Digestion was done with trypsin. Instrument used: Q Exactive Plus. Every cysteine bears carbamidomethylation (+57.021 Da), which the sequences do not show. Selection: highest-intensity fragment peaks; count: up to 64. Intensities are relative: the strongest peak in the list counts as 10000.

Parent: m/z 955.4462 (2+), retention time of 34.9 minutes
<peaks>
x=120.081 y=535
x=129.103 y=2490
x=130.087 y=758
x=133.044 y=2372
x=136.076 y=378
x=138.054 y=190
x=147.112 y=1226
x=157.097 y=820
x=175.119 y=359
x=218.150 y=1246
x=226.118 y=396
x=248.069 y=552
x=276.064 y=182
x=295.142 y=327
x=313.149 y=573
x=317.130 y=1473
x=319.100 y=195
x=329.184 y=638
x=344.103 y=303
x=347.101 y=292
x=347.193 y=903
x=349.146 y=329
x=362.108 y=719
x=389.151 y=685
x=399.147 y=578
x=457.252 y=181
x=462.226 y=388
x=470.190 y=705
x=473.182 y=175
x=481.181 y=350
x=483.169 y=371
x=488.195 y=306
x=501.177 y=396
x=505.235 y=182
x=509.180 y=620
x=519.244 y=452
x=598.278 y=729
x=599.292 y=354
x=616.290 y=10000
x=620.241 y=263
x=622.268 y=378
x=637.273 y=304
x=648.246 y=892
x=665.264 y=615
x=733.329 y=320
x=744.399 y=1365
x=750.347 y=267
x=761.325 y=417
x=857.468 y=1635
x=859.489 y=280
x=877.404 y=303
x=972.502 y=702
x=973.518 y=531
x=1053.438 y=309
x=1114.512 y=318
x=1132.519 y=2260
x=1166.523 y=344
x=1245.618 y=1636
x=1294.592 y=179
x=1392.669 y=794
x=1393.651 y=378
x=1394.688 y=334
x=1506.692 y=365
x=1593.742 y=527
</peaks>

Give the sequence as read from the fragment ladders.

With a charge of 2+, the precursor at m/z 955.4462 amounts to 1908.878 Da as a neutral molecule.

We read the y series from the C-terminus, starting from water plus a proton (19.018):
y1 147.112: +128.094 = K
y2 218.150: +71.038 = A
y3 347.193: +129.043 = E
y4 462.226: +115.033 = D
y5 519.244: +57.018 = G
y6 616.290: +97.046 = P
y7 744.399: +128.109 = K
y8 857.468: +113.069 = L/I
y9 972.502: +115.034 = D
y10 1132.519: +160.017 = C(+57.02)
y11 1245.618: +113.099 = L/I
y12 1392.669: +147.051 = F
y14 1593.742: +201.073 = possibly N + S (order not shown)
From the last y ion to the whole peptide (MH+): 316.14 = possibly C(+57.02) + R (order not shown)

The b-ion series, read from the N-terminus, with a start of 1.007 (one proton):
b ion 157.097: +156.090 = possibly R, or G + V (order not shown)
b ion 317.130: +160.033 = C(+57.02)
b ion 665.264: +348.134 = a gap of unknown composition
b ion 1294.592: +629.328 = a gap of unknown composition

Result: {156.090}C{201.073}FLCDLKPGDEAK, incomplete where a mass is shown. Each L may be isoleucine.

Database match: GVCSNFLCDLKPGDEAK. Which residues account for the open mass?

156.090 Da is GV, whose residues add up to 156.090.
201.073 Da is SN, whose residues add up to 201.075.
Calculated mass 1908.871 Da; observed 1908.878 Da.

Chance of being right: 0.99
Peak assignments: imm. F (120.08); a2 (129.10); y1-NH3 (130.09); imm. C(cam) (133.04); y1 (147.11); b2 (157.10); y2 (218.15); CS internal (248.07); CD internal (276.06); b3 (317.13); y3-H2O (329.18); y3 (347.19); LCD internal (389.15); y4 (462.23); PGDEA internal (470.19); b5-NH3 (501.18); CSNF internal (509.18); y5 (519.24); y6-H2O (598.28); y6 (616.29); a6 (637.27); b6-NH3 (648.25); b6 (665.26); y7 (744.40); b7-NH3 (761.33); y8 (857.47); y15²⁺ (877.40); y9 (972.50); y10-H2O (1114.51); y10 (1132.52); y11 (1245.62); b11 (1294.59); y12 (1392.67); y14 (1593.74)